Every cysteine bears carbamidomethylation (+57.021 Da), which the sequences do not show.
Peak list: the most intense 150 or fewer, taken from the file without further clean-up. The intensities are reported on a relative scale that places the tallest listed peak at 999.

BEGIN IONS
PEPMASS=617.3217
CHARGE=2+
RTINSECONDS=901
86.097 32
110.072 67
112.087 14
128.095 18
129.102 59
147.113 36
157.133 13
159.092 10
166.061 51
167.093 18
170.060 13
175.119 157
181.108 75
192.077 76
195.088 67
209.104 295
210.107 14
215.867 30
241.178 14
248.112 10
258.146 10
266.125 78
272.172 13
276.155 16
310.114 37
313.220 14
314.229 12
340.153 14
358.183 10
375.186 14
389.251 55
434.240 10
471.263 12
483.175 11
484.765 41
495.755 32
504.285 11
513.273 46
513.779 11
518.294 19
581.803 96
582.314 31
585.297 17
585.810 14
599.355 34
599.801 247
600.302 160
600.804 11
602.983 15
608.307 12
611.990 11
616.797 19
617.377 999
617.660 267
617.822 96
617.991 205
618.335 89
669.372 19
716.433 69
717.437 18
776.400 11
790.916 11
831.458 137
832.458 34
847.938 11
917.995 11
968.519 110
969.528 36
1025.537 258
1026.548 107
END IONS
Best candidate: AHGHDVVETIR
ID confidence: 99%
PTMs: none | Theoretical neutral mass: 1232.6262 Da | Matched intensity: 41% | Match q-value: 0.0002 | From protein: Formate dehydrogenase (C-terminal) (FRAAL2445, Q0RN02) | Order taken from the database: T9-I10
Explained peaks:
175.119  y1 +R
389.251  y3 +TI
518.294  y4 +E
716.433  y6 +VV
831.458  y7 +D
968.519  y8 +H
484.765  y8++
1025.537  y9 +G
513.273  y9++
581.803  y10++ +H
209.104  b2 +AH
266.125  b3 +G
599.355  y5-H2O
248.112  b3-H2O
181.108  a2
167.093  int(HG-CO)
195.088  int(HG)
310.114  int(GHD)
86.097  imm. L/I
110.072  imm. H
112.087  imm. R-NH3
210.107  b2 isotope
513.779  y9++ isotope
717.437  y6 isotope
832.458  y7 isotope
969.528  y8 isotope
1026.548  y9 isotope

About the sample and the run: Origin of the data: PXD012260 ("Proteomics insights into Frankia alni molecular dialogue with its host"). Organism(s): Frankia alni ACN14a. Conditions of this sample: strain: ACN14a. Enzyme used for proteolysis: trypsin. Measured on Q Exactive.